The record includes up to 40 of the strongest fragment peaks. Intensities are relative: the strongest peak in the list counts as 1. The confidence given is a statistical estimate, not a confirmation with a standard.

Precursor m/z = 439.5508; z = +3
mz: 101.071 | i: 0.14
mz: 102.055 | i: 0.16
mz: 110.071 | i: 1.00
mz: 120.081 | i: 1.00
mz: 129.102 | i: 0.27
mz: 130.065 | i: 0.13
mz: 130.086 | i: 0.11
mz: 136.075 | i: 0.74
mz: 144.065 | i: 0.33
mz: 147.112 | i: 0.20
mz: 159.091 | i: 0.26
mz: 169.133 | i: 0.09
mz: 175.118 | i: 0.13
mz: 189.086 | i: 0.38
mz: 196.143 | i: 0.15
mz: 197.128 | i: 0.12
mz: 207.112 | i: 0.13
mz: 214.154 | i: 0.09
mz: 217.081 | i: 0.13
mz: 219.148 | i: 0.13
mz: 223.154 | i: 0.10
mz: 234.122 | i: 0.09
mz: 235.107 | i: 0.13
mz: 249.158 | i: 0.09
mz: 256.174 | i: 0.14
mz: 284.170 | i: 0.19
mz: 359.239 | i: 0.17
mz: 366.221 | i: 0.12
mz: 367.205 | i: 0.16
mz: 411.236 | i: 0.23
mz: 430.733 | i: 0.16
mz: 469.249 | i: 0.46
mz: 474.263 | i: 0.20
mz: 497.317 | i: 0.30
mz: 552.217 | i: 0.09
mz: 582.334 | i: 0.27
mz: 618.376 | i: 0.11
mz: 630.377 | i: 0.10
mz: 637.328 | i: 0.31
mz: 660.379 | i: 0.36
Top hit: QGEWSFIGQHK
Estimated probability: 0.90
Molecular formula: C60H85N17O17; Protein: Protein ERP3 (ERP3, Q12403); Position in protein: 85-95; Organism: Saccharomyces cerevisiae; Neutral mass: 1315.631 Da
Peak labels:
mz: 101.071 | i: 0.14 | assignment: a1
mz: 102.055 | i: 0.16 | assignment: Imm-E
mz: 110.071 | i: 1.00 | assignment: Imm-H
mz: 120.081 | i: 1.00 | assignment: Imm-F
mz: 129.102 | i: 0.27 | assignment: y1-18
mz: 130.065 | i: 0.13 | assignment: ?
mz: 130.086 | i: 0.11 | assignment: y1-17
mz: 136.075 | i: 0.74 | assignment: ?
mz: 144.065 | i: 0.33 | assignment: ?
mz: 147.112 | i: 0.20 | assignment: y1
mz: 159.091 | i: 0.26 | assignment: Imm-W
mz: 169.133 | i: 0.09 | assignment: ?
mz: 175.118 | i: 0.13 | assignment: ?
mz: 189.086 | i: 0.38 | assignment: ?
mz: 196.143 | i: 0.15 | assignment: ?
mz: 197.128 | i: 0.12 | assignment: ?
mz: 207.112 | i: 0.13 | assignment: ?
mz: 214.154 | i: 0.09 | assignment: ?
mz: 217.081 | i: 0.13 | assignment: ?
mz: 219.148 | i: 0.13 | assignment: ?
mz: 223.154 | i: 0.10 | assignment: ?
mz: 234.122 | i: 0.09 | assignment: ?
mz: 235.107 | i: 0.13 | assignment: ?
mz: 249.158 | i: 0.09 | assignment: ?
mz: 256.174 | i: 0.14 | assignment: ?
mz: 284.170 | i: 0.19 | assignment: y2
mz: 359.239 | i: 0.17 | assignment: ?
mz: 366.221 | i: 0.12 | assignment: ?
mz: 367.205 | i: 0.16 | assignment: ?
mz: 411.236 | i: 0.23 | assignment: ?
mz: 430.733 | i: 0.16 | assignment: ?
mz: 469.249 | i: 0.46 | assignment: y4
mz: 474.263 | i: 0.20 | assignment: ?
mz: 497.317 | i: 0.30 | assignment: ?
mz: 552.217 | i: 0.09 | assignment: ?
mz: 582.334 | i: 0.27 | assignment: y5
mz: 618.376 | i: 0.11 | assignment: ?
mz: 630.377 | i: 0.10 | assignment: ?
mz: 637.328 | i: 0.31 | assignment: ?
mz: 660.379 | i: 0.36 | assignment: ?

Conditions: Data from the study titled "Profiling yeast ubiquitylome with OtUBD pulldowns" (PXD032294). Sample species: Saccharomyces cerevisiae. Recorded for this sample: material: whole cell lysate, affinity pulldown eluate; medium: YPD; time: mid-exponential phase. The enzyme used for digestion was trypsin. Spectra from Q Exactive.